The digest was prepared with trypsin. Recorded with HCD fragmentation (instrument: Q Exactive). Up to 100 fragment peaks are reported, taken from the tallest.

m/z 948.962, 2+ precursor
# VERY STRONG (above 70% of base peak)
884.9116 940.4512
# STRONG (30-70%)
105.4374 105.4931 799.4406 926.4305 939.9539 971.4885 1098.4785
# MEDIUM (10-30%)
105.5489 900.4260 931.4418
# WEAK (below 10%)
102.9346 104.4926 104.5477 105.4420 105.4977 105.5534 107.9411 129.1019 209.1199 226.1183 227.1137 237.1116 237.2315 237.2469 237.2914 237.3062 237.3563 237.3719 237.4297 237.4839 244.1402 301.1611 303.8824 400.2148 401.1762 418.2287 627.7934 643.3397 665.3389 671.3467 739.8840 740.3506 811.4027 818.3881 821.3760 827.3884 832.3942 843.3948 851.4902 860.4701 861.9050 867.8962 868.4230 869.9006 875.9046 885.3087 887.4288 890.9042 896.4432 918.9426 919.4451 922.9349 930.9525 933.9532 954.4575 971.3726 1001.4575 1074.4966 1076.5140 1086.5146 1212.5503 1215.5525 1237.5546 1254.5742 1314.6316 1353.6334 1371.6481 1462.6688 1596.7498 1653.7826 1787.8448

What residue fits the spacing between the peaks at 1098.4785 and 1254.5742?
Subtraction gives 156.0957, which matches the residue mass of arginine (R) (156.1011).

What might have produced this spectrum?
{"SRGPQGVEDGDRPQPSSK": 0.99}

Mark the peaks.
418.2287 y4, 643.3397 y6, 799.4406 y7, 971.4885 y9, 1086.5146 y10, 1215.5525 y11, 1314.6316 y12, 1371.6481 y13, 1596.7498 y15, 1653.7826 y16, 827.3884 y16(2+), 244.1402 b2, 301.1611 b3, 811.4027 b8, 926.4305 b9, 1098.4785 b11, 1254.5742 b12, 627.7934 b12(2+), 740.3506 b14(2+), 832.3942 b16(2+), 875.9046 b17(2+), 129.1019 y1-18, 400.2148 y4-18, 954.4575 y9-17, 1353.6334 y13-18, 818.3881 y16-18(2+), 227.1137 b2-17, 665.3389 b7-17, 1237.5546 b12-17, 1462.6688 b14-17, 939.9539 precursor-18(2+), 940.4512 precursor-17(2+), 226.1183 internal PQ

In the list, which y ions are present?
y4, y6, y7, y9, y10, y11, y12, y13, y15 and y16.

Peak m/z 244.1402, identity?
For m/z 244.1402, the assignment is b2: the first 2 residues (SR), charge 1+.